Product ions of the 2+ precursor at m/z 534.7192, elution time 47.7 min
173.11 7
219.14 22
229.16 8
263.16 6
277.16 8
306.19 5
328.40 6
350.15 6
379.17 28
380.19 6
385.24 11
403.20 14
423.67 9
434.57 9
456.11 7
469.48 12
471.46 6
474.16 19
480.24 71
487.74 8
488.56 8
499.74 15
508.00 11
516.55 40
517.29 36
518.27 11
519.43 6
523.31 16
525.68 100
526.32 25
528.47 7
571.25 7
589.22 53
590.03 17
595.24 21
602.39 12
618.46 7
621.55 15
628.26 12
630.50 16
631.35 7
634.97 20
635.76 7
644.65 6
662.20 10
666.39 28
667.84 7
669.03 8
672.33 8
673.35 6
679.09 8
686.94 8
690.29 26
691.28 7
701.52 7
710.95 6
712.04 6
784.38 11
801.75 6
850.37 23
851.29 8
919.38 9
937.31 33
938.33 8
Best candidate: ELC[+57.0215]ADTC[+57.0215]SL
Posterior probability: 99%
Calculated mass: 1067.4263 Da
Error: -2.3 ppm
Intensity explained: 54%
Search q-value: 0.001
Precursor neutral mass: 1067.424 Da
Identified fragments: y2 = 219.14, y3 = 379.17, y4 = 480.24, y5 = 595.24, y6 = 666.39, b3 = 403.20, b4 = 474.16, b5 = 589.22, b6 = 690.29, b7 = 850.37, b8 = 937.31, b3-H2O = 385.24, b4-H2O = 456.11, b5-H2O = 571.25, b6-H2O = 672.33, b8-H2O = 919.38, precursor-H2O²⁺ = 525.68, y3 isotope = 380.19, b5 isotope = 590.03, b6 isotope = 691.28, b7 isotope = 851.29, b8 isotope = 938.33

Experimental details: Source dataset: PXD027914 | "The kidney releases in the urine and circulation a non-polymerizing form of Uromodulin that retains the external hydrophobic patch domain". Biological source: Homo sapiens. Conditions of this sample: method: Orbitrap Fusion Lumos, chymotrypsin digest, CID. Peptides were generated by digestion with chymotrypsin. Method used for fragmentation: CID. Fragment tolerance: 0.5 m/z.